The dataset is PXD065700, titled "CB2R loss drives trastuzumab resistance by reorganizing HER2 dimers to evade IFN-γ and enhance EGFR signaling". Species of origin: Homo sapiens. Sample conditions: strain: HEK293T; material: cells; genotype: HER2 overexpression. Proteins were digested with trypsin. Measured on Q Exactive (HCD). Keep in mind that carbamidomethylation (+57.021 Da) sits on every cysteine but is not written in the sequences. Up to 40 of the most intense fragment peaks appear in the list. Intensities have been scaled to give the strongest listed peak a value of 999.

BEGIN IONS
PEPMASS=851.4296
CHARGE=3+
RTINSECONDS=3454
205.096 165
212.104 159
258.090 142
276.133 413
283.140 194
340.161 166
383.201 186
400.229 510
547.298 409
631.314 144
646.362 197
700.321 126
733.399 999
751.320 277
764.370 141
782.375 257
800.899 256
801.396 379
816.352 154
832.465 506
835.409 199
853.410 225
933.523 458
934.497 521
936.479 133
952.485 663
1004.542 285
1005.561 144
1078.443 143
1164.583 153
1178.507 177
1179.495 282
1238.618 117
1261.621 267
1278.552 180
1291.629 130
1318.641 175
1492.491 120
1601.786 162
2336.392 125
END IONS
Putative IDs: {"AVGPGAGGAGSAVPGGAGPCATVSVFPGAR": "fairly confident, 90%"}
Chemical formula: C109H174N34O35S
Precursor error: +2.7 ppm
Explained intensity: 69%
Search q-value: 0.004
Protein: Histone-arginine methyltransferase CARM1 (CARM1, Q86X55)
Cleavage: one end was not made by the enzyme
Residues whose order the peaks leave open: A1-S11, P14-A17, P27-R30
Peak assignments:
400.229	y4
547.298	y5
646.362	y6
733.399	y7
832.465	y8
933.523	y9
1004.542	y10
1164.583	y11
1261.621	y12
631.314	y12++
1318.641	y13
800.899	y17++
782.375	b11
853.410	b12
952.485	b13
1291.629	b18
383.201	y4-NH3
764.370	b11-H2O
835.409	b12-H2O
212.104	internal-GPG
258.090	internal-PC
283.140	internal-GPGA
340.161	internal-PGAGG
801.396	y17++ isotope